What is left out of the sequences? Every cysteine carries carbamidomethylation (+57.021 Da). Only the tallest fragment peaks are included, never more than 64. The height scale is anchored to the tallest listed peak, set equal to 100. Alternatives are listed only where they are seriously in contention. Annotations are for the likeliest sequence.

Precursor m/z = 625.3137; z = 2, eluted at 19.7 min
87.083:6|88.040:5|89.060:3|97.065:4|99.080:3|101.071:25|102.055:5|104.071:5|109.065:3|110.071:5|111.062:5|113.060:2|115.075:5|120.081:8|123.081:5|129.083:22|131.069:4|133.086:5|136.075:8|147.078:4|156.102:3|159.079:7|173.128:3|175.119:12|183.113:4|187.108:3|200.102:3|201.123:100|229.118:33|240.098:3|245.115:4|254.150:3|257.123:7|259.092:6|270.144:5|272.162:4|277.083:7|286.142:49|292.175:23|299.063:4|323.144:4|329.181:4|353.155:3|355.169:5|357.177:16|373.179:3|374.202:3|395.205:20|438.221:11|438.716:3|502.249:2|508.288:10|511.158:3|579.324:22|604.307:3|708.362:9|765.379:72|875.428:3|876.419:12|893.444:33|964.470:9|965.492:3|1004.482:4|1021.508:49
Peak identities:
- y1+, 175.119
- y3+, 395.205
- y4+, 508.288
- y5+, 579.324
- y6+, 708.362
- y7+, 765.379
- y8+, 893.444
- y10+, 1021.508
- b2+, 229.118
- b3+, 286.142
- b4+, 357.177
- y8-H2O+, 875.428
- y8-NH3+, 876.419
- y8-H2O++, 438.221
- y8-NH3++, 438.716
- y10-NH3+, 1004.482
- y10-H2O++, 502.249
- a1+, 88.040
- a2+, 201.123
- a4+, 329.181
- int. AQ, 200.102
- int. GAQ, 257.123
- immonium Q, 101.071
- immonium E, 102.055
- immonium Y, 136.075
Proposed sequence: DIGAQGEALGYR, 99%
Modifications: none | Calculated mass: 1248.6099 Da | Mass error: +2.4 ppm | Cleavages seen: 9 of 11 | Source protein: Catenin beta-1 (Ctnnb1, Q02248) | Taxon: Mus musculus | Precursor neutral mass: 1248.613 Da | Cleavage: one end was not made by the enzyme | Residues whose order the peaks leave open: D1-I2, G10-Y11

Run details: The biological material was derived from Mus musculus. Digested with trypsin. Measured on Q Exactive HF.